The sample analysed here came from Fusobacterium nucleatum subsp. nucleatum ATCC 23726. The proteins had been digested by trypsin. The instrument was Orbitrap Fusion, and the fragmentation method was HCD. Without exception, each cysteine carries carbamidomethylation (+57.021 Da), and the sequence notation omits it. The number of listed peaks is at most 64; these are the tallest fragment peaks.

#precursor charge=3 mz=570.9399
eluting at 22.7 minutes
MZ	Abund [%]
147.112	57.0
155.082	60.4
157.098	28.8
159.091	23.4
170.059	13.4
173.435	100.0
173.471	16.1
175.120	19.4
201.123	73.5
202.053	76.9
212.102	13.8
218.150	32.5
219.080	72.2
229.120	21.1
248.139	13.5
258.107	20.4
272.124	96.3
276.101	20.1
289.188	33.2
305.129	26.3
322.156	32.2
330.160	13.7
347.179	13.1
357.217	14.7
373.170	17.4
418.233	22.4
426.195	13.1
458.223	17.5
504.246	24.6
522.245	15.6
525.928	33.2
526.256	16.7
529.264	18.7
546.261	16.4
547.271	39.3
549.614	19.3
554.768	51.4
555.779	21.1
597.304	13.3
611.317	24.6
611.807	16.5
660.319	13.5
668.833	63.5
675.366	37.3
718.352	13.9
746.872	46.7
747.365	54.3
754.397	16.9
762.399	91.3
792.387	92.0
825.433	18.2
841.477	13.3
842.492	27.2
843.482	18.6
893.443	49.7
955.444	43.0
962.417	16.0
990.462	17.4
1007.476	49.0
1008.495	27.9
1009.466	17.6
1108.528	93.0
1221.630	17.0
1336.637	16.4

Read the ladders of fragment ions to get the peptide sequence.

The neutral mass of the precursor (m/z 570.9399, 3+) is 1709.798 Da.

With water plus a proton (19.018) as the starting point, the y ladder from the C-terminus reads:
y1 147.112: +128.094 = K
y2 218.150: +71.038 = A
y3 289.188: +71.038 = A
y4 418.233: +129.045 = E
y5 547.271: +129.038 = E
y6 675.366: +128.095 = K
y7 762.399: +87.033 = S
y8 893.443: +131.044 = M
y9 1007.476: +114.033 = N
y10 1108.528: +101.052 = T
y11 1221.630: +113.102 = L/I
MH+ exceeds the last y ion by 489.18, corresponding to a gap, not read here

The b-ion series, read from the N-terminus, with a start of 1.007 (one proton):
b2 219.080: +218.073 = a mass that would fit A + M(+15.99), or M + S
b3 276.101: +57.021 = G

Given the precursor mass, the b ion at 276.101 and the y ion at 1221.630 break bonds that are 214.08 apart: a mass that would fit D + V

Partial sequence: [218.073 Da]G[214.08 Da]LTNMSKEEAAK. Mass does not tell L from I, so L stands for either.

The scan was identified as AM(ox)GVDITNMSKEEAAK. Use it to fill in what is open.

AM(ox) weighs 218.073, for the gap of 218.073.
VD weighs 214.095, for the gap of 214.08.
Total: 1709.796 Da calculated, 1709.798 Da from the precursor.

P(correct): 99%
Annotation:
- 147.112: y1+
- 155.082: b2-CH4SO+
- 157.098: int. GV
- 201.123: y2-NH3+
- 212.102: b3-CH4SO+
- 218.150: y2+
- 219.080: b2+
- 229.120: int. DI
- 272.124: int. GVD
- 276.101: b3+
- 289.188: y3+
- 418.233: y4+
- 426.195: b5-CH4SO+
- 458.223: int. KEEA
- 504.246: y9++
- 529.264: y5-H2O+
- 546.261: y10-NH3++
- 547.271: y5+
- 554.768: y10++
- 611.317: y11++
- 660.319: y12-NH3++
- 668.833: y12++
- 675.366: y6+
- 718.352: y13++
- 746.872: y14++
- 762.399: y7+
- 893.443: y8+
- 990.462: y9-NH3+
- 1007.476: y9+
- 1108.528: y10+
- 1221.630: y11+
- 1336.637: y12+